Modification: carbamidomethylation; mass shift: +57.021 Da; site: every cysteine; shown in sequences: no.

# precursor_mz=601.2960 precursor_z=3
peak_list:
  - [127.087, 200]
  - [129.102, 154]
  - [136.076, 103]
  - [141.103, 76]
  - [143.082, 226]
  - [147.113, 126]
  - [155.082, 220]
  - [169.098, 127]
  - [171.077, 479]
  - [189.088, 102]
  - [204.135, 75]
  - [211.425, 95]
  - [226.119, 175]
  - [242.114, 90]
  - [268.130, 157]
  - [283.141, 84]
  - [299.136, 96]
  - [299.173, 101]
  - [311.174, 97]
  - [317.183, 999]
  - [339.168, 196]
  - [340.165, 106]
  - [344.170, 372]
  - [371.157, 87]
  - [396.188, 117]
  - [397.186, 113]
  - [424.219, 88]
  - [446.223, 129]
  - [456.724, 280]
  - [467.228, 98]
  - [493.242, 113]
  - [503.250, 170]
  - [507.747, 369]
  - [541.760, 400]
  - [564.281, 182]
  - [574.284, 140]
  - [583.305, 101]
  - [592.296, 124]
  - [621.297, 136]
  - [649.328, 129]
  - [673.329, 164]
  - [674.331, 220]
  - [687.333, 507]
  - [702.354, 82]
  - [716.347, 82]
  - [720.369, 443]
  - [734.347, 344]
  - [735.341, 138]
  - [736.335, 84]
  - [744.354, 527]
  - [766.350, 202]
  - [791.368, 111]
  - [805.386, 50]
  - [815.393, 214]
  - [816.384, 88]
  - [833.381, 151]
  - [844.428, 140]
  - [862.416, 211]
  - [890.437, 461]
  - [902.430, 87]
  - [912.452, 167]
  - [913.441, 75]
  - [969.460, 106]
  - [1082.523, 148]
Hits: {"VGPP(ox)GPAGAP(ox)GPAGP(ox)AGEP(ox)GK": "medium"}
Annotated peaks: 127.087 (int. GP-CO) | 129.102 (a2) | 141.103 (int. PA-CO) | 143.082 (int. P(ox)G-CO) | 147.113 (y1) | 155.082 (int. GP) | 169.098 (int. PA) | 171.077 (int. P(ox)G) | 204.135 (y2) | 226.119 (int. GPA) | 242.114 (int. GAP(ox)) | 268.130 (int. GPP(ox)) | 283.141 (int. GPAG) | 299.136 (int. GAP(ox)G) | 299.173 (y3-H2O) | 317.183 (y3) | 339.168 (int. P(ox)GPA) | 344.170 (y7^2) | 371.157 (int. P(ox)AGE) | 396.188 (int. P(ox)GPAG) | 424.219 (b5) | 446.223 (y4) | 456.724 (y10^2) | 467.228 (int. P(ox)GPAGA) | 493.242 (int. PP(ox)GPAG) | 503.250 (y5) | 541.760 (y12^2) | 574.284 (y6) | 649.328 (b8) | 687.333 (y7) | 702.354 (b9-H2O) | 720.369 (b9) | 744.354 (y8) | 766.350 (y18-NH3^2) | 815.393 (y9) | 890.437 (b11) | 912.452 (y10) | 969.460 (y11) | 1082.523 (y12)

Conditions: This sample is of Mus musculus origin. Sample details: strain: C57BL/6J; genotype: wild type; material: peritoneum; site: original labeled patch; treatment: surface matrix labeling with NHS-biotin and distant injury; time: 24 hours post injury; extract: streptavidin pulldown of biotin-labeled matrix. The peptides result from digestion with trypsin. The spectra come from Q Exactive HF, and fragmentation was by HCD.